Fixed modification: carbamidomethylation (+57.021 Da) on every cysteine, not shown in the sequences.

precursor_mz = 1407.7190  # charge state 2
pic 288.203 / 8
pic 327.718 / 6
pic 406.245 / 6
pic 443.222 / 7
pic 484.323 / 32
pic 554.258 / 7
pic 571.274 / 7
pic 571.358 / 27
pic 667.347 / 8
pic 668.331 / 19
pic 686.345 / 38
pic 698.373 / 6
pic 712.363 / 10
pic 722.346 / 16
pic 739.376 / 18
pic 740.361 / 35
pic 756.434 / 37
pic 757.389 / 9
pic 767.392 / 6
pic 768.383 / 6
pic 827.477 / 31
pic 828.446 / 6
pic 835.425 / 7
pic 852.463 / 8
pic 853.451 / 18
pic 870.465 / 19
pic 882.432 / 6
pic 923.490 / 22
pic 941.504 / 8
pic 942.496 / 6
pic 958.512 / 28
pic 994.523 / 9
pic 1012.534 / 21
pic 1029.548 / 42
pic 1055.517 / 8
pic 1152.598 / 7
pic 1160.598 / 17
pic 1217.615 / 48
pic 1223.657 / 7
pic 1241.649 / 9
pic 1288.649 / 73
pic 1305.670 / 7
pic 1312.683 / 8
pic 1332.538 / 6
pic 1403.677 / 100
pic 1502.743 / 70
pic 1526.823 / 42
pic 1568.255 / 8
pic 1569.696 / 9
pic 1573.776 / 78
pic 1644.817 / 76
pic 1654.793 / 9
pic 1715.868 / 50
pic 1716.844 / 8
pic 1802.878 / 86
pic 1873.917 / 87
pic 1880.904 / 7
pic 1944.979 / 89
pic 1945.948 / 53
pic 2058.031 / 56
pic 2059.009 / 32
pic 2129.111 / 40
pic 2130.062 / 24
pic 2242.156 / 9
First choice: SVQSGNLALAASAAAVDAGMAMAGQSPVLR (0.99)
Modifications: none | Molecular formula: C117H200N36O40S2 | Calculated monoisotopic mass: 2813.4164 Da | Precursor error: +2.5 ppm | Protein: Polypyrimidine tract-binding protein 1 (PTBP1, P26599) | Location: 156-185 | Protein's organism: Homo sapiens | Residues whose order the peaks leave open: S1-N6, G24-Q25, P27-V28, L29-R30
Peak annotations: 288.20 is y2, 484.32 is y4, 571.36 is y5, 756.43 is y7, 827.48 is y8, 958.51 is y9, 1029.55 is y10, 1160.60 is y11, 1217.62 is y12, 1288.65 is y13, 1403.68 is y14, 1502.74 is y15, 1573.78 is y16, 1644.82 is y17, 1715.87 is y18, 1802.88 is y19, 1873.92 is y20, 1944.98 is y21, 2058.03 is y22, 2129.11 is y23, 2242.16 is y24, 686.35 is b7, 757.39 is b8, 870.47 is b9, 941.50 is b10, 1012.53 is b11, 1241.65 is b14, 1312.68 is b15, 2059.01 is b23, 1305.67 is y28-H2O++, 668.33 is b7-H2O, 739.38 is b8-H2O, 740.36 is b8-NH3, 852.46 is b9-H2O, 853.45 is b9-NH3, 923.49 is b10-H2O, 994.52 is b11-H2O, 1152.60 is b13-H2O, 1223.66 is b14-H2O

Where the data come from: Species: Homo sapiens. Recorded for this sample: run type: fraction series; material: cell lysate tryptic digest; method: 2D SCX-RP UHPLC-MS/MS, long gradients; fraction: SCX 20 mM salt step. Peptides were fragmented with HCD.